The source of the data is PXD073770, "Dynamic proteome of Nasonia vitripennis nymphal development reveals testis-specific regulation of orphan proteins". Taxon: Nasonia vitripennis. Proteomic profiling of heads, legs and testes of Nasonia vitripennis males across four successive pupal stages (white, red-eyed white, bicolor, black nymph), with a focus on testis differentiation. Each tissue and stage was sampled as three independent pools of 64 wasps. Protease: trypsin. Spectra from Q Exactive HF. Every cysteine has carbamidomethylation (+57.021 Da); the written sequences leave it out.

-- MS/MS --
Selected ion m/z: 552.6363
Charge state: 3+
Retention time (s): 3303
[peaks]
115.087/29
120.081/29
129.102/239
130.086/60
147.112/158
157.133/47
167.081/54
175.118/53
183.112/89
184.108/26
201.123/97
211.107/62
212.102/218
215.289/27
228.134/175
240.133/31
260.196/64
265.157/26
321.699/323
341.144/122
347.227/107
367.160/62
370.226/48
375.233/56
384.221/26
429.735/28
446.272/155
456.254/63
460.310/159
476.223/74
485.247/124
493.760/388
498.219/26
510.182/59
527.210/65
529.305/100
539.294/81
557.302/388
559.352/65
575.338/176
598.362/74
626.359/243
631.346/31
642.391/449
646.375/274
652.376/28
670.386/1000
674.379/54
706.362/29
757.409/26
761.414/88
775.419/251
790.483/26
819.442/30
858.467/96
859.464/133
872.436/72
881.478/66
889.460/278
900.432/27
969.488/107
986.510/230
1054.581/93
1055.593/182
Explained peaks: 670.386 b6, 642.391 a6, 557.302 b5, 493.760 y9++, 889.460 y8, 646.375 y6, 775.419 y7, 129.102 y1-H2O, 986.510 y9, 212.102 int. PN, 575.338 y5, 460.310 y4, 147.112 y1, 485.247 y9-NH3++, 341.144 int. PNE, 969.488 y9-NH3, 347.227 y3, 529.305 a5, 201.123 int. LS, 183.112 int. LS-H2O, 539.294 b5-H2O, 872.436 y8-NH3, 881.478 b8, 527.210 int. PNEAD, 260.196 y2, 456.254 b4, 130.086 y1-NH3, 157.133 a2, 652.376 b6-H2O, 757.409 y7-H2O, 384.221 b7++, 184.108 int. PN-CO
What it could be:
- ALRDTLPNEADLSIK (confidence 99%)
Chemical formula: C71H122N20O25; Monoisotopic mass: 1654.8890 Da; Error: -1.2 ppm; Share of listed intensity explained: 69%; Bonds covered: 11 of 14; Protein: Proteasome subunit alpha type (100118637, A0A7M7GCB5); Residues: 194-208; Measured neutral mass: 1654.887 Da; Order not fixed by the main ion series: A1-D4
Likely interfering peptide: LNLEKPVPSDIAISR, charge 3, m/z 551.32; its peaks: 175.118 y1, 228.134 b2, 375.233 y3, 446.272 y4, 559.352 y5, 674.379 y6, 761.414 y7, 858.467 y8, 1054.581 y10